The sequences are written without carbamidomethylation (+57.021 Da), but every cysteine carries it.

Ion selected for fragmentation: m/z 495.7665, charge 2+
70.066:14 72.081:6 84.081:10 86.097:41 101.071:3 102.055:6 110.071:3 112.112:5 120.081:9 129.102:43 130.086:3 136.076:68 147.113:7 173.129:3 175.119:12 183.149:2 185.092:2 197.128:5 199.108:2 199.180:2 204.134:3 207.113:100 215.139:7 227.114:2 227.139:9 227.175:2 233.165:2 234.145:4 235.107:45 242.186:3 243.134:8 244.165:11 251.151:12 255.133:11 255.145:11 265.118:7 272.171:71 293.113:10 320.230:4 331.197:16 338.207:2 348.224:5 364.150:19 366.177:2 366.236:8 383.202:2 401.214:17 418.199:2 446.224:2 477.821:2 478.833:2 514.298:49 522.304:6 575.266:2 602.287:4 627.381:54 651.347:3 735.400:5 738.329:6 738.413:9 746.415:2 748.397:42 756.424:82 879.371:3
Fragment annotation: 175.119 y1, 272.171 y2, 401.214 y3, 514.298 y4, 627.381 y5, 756.424 y6, 235.107 b2, 364.150 b3, 255.145 y2-NH3, 383.202 y3-H2O, 738.413 y6-H2O, 207.113 a2, 199.180 internal-II-CO, 215.139 internal-EI-CO, 227.175 internal-II, 243.134 internal-EI, 265.118 internal-YE-CO, 293.113 internal-YE, 70.066 imm(P), 86.097 imm(L/I), 102.055 imm(E), 136.076 imm(Y)
Call: AYEIIEPR [0.99]
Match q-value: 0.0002 | Source protein: (R)-citramalate synthase (cimA, A0A2K5AS34) | Stretches of unproven order: A1-Y2

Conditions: The biological source of the sample is Candidatus Nitrosocaldus cavascurensis. Experimental condition: material: cell membrane fraction; medium: freshwater medium with 1 mM ammonium chloride and 1 mM pyruvate; setting: bioreactor batch culture at 68 °C, pH 7.0; extract: n-dodecyl-beta-D-maltoside solubilized membrane proteins, blue-native PAGE gel bands. Proteins were proteolysed with trypsin. Mass spectrometer: Q Exactive HF. Processing: isotope clusters collapsed and converted to charge 1; other peaks left as measured.